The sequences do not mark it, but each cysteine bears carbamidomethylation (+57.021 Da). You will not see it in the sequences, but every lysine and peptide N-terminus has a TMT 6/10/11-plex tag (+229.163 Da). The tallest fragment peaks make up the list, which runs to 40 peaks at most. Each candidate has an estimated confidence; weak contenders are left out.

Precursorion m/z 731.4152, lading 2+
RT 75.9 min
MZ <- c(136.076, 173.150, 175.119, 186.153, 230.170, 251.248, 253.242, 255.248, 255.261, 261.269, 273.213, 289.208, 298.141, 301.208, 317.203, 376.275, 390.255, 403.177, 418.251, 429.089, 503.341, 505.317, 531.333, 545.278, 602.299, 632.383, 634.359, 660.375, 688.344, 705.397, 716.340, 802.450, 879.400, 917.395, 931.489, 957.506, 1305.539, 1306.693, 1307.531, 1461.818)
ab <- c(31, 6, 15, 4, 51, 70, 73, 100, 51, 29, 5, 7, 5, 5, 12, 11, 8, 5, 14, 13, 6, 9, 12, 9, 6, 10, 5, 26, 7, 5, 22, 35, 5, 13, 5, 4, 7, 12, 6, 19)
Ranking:
1) STLEPAEEK [0.99]
Formula: C58[13C]8H110N12[15N]2O22 | Calculated mass: 1460.8128 Da | Precursor error: +2.1 ppm | Intensity explained: 33% | Measured neutral mass: 1460.816 Da | Order not shown by the fragments: none
Peak annotations: 230.170 -> whole tag, 289.208 -> a1, 298.141 -> internal EPA, 317.203 -> b1, 376.275 -> y1, 390.255 -> a2, 418.251 -> b2, 503.341 -> a3, 505.317 -> y2, 531.333 -> b3, 632.383 -> a4, 634.359 -> y3, 660.375 -> b4, 705.397 -> y4, 802.450 -> y5, 931.489 -> y6, 957.506 -> b7, 1461.818 -> p
Likely co-fragmented peptide: AEDGNYYNMR (2+), giving 175.119 -> y1, 545.278 -> b3, 602.299 -> b4, 716.340 -> b5, 879.400 -> b6, 917.395 -> y7

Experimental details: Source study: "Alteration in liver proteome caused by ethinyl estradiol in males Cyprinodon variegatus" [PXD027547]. Organism: Cyprinodon variegatus. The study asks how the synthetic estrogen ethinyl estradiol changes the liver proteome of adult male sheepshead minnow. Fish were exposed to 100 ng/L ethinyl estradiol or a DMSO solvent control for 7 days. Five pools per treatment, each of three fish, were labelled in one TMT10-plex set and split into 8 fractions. Recorded for this sample: run type: fraction series; material: liver; sex: male; TMT mix: 5 ethinyl estradiol 100 ng/L pools and 5 solvent control (DMSO) pools; time: 7 days exposure. Proteolytic enzyme: trypsin. Instrument = LTQ Orbitrap Elite.